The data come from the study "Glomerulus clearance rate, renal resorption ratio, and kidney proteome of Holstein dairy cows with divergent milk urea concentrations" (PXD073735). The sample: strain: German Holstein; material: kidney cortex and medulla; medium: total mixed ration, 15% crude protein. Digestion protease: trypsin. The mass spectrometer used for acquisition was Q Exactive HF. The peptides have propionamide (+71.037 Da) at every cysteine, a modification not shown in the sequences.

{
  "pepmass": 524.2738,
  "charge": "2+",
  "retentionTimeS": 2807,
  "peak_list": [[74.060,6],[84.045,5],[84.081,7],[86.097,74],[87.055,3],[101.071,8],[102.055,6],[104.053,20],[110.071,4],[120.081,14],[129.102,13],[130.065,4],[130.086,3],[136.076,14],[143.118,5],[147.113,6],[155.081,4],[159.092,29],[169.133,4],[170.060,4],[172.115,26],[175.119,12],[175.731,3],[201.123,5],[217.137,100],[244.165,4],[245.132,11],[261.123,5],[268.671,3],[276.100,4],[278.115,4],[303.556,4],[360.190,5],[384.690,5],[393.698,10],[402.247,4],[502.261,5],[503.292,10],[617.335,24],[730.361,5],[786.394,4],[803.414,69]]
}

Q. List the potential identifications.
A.
  MIWNTNLR - very strong

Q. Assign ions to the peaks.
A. 74.060 is immonium T; 86.097 is immonium L/I; 87.055 is immonium N; 104.053 is immonium M; 159.092 is immonium W; 175.119 is y(1); 217.137 is a(2); 245.132 is b(2); 393.698 is y(6)-NH3^2+; 402.247 is y(3); 503.292 is y(4); 617.335 is y(5); 786.394 is y(6)-NH3; 803.414 is y(6)